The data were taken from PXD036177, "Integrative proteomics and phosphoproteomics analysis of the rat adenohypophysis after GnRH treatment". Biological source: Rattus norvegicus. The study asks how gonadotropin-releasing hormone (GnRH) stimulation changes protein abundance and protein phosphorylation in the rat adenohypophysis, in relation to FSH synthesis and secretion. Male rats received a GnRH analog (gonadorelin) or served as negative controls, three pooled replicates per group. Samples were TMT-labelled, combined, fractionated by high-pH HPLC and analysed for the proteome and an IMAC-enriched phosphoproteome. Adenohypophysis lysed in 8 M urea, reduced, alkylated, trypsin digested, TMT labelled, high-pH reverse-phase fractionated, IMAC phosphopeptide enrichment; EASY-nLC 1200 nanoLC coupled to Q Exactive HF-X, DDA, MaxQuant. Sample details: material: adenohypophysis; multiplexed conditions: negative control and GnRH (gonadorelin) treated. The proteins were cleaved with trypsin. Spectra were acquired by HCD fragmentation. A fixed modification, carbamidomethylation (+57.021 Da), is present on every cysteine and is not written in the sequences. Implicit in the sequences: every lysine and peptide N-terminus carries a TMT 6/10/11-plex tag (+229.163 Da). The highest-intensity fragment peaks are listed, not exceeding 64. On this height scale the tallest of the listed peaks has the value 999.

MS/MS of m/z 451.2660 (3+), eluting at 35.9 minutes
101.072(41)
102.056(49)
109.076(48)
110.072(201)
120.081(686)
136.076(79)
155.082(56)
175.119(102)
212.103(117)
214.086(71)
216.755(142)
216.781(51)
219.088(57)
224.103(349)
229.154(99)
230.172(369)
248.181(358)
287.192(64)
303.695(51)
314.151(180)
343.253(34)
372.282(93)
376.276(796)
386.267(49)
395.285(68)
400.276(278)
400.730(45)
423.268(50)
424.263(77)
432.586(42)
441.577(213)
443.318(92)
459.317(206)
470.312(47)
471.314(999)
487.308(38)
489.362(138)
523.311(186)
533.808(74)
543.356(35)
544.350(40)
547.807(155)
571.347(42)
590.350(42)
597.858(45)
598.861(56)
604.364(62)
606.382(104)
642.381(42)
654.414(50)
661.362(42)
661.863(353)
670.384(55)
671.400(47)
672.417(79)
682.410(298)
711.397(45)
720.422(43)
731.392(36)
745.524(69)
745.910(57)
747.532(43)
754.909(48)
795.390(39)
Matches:
1. GLAPNFM[+15.9949]K | favoured, 65%
2. GIAPNFM[+15.9949]K | outside chance, 35%
These differ only by I and L, which have the same mass.
Neutral mass: 1350.776 Da
Marked peaks for the leading candidate: 120.08 -> imm F, 212.10 -> int. PN, 230.17 -> whole tag, 287.19 -> b1, 372.28 -> a2, 376.28 -> y1, 400.28 -> b2, 443.32 -> a3, 459.32 -> y2-CH4SO, 471.31 -> b3, 523.31 -> y2, 606.38 -> y3-CH4SO, 654.41 -> a5, 670.38 -> y3, 682.41 -> b5, 720.42 -> y4-CH4SO